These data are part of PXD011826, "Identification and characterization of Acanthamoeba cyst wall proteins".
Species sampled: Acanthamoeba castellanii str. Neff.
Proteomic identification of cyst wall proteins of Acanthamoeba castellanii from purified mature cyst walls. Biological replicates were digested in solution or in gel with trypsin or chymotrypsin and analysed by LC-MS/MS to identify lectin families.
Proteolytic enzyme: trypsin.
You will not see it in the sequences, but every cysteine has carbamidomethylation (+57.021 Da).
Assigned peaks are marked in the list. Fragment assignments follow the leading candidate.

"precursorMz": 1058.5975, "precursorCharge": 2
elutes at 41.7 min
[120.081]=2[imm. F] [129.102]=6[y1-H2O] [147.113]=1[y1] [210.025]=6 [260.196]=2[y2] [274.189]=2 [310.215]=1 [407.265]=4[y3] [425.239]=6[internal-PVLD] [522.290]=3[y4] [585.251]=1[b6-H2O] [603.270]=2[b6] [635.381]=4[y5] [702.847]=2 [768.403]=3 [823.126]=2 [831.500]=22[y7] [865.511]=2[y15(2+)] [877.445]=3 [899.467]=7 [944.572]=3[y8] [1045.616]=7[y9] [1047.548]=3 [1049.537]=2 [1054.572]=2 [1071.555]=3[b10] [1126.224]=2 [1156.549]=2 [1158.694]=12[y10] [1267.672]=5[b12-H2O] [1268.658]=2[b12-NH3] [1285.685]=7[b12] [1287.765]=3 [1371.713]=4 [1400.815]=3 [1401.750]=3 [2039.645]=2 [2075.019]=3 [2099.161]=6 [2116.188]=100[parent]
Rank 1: GITDESLNKLTLPVLDFLK (secure)
Mods: none
Formula: C97H162N22O30
Mass error: -1.1 ppm
Intensity explained: 77%
Bond coverage: 11 of 18
Protein match: CBS domain containing protein (ACA1_215750, L8GR40)
Species: Acanthamoeba castellanii
Measured neutral mass: 2115.180 Da
Order not fixed by the main ion series: G1-D4, E5-S6, L7-K9, P13-V14